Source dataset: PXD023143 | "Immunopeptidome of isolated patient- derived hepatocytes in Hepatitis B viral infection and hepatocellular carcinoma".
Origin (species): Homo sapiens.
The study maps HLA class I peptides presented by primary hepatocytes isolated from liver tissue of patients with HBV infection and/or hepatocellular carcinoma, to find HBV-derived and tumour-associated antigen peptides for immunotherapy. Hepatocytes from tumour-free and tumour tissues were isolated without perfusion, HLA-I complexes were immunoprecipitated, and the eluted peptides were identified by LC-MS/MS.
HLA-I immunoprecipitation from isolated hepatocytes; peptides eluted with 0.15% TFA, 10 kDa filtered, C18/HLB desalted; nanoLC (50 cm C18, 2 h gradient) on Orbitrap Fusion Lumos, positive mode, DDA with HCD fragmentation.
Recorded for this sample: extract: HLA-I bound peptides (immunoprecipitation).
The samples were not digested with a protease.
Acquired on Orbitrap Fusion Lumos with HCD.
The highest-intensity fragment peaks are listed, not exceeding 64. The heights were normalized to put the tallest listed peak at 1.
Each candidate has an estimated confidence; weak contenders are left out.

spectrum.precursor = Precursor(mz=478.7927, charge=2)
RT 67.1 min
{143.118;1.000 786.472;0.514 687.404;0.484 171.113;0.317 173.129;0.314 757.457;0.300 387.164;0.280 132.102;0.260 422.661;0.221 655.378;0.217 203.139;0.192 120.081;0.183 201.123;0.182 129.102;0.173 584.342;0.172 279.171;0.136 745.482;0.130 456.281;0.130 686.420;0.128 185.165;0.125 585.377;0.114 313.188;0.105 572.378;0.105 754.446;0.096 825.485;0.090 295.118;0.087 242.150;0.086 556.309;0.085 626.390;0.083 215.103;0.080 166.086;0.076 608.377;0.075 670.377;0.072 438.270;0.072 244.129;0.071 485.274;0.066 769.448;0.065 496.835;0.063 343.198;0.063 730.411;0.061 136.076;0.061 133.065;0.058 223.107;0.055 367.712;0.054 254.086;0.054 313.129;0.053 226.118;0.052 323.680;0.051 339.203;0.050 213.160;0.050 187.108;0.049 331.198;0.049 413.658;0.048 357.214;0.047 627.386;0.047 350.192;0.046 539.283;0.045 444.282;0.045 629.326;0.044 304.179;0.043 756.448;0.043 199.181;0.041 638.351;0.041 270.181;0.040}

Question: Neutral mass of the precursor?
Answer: It is 955.571 Da, since (m/z − 1.00728) × 2 gives that value.

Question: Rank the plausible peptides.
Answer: GLVDKLQAL 99%

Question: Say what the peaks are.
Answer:
| m/z | ion |
|---|---|
| 132.102 | y1 |
| 203.139 | y2 |
| 331.198 | y3 |
| 444.282 | y4 |
| 572.378 | y5 |
| 687.404 | y6 |
| 786.472 | y7 |
| 171.113 | b2 |
| 270.181 | b3 |
| 626.390 | b6 |
| 754.446 | b7 |
| 825.485 | b8 |
| 313.188 | y3-H2O |
| 670.377 | y6-NH3 |
| 769.448 | y7-NH3 |
| 608.377 | b6-H2O |
| 143.118 | a2 |
| 185.165 | LV-CO internal |
| 187.108 | VD-CO internal |
| 213.160 | LV internal |
| 215.103 | VD internal |
| 242.150 | LQ internal |
| 244.129 | DK internal |
| 343.198 | VDK internal |
| 357.214 | DKL internal |
| 456.281 | LVDK internal |
| 485.274 | DKLQ internal |